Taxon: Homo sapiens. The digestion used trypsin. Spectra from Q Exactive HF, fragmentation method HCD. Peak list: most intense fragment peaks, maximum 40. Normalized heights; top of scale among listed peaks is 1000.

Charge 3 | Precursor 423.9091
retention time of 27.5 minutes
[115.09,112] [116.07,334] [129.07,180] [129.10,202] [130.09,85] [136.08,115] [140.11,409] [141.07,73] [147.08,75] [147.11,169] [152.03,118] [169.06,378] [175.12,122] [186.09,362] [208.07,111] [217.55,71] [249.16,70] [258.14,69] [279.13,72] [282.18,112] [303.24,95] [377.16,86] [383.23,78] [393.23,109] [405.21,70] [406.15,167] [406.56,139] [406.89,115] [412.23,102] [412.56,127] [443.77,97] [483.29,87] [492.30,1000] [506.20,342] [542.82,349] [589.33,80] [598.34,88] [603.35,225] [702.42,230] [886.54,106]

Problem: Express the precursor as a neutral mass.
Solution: 1268.705 Da, calculated as (m/z − 1.00728) × 3.

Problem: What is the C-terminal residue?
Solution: Lysine [K].

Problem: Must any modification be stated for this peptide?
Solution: The answer is yes: propionylation on K5.

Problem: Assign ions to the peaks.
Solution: y1 (147.11), y5 (603.35), y6 (702.42), y7 (886.54), y7++ (443.77), y8++ (492.30), y9++ (542.82), b2 (186.09), y1-H2O (129.10), y1-NH3 (130.09), y2-H2O (258.14), y8-H2O++ (483.29), y10-NH3++ (598.34), b2-NH3 (169.06), int. PK[+56.0262] (282.18), int. TPK[+56.0262] (383.23)

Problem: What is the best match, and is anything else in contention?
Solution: GQTPK[+56.0262]VAKQEK (90%)

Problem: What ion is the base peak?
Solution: At m/z 492.30: y8++, corresponding to the last 8 residues (PKVAKQEK), charge 2+.

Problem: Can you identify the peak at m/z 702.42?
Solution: The signal at m/z 702.42 is annotated y6: the last 6 residues (VAKQEK), charge 1+.

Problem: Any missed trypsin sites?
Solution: Number missed: 1, directly after K8.

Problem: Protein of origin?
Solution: Ubiquitin-like FUBI-ribosomal protein eS30 fusion protein (FAU, P62861), residues 88 to 98.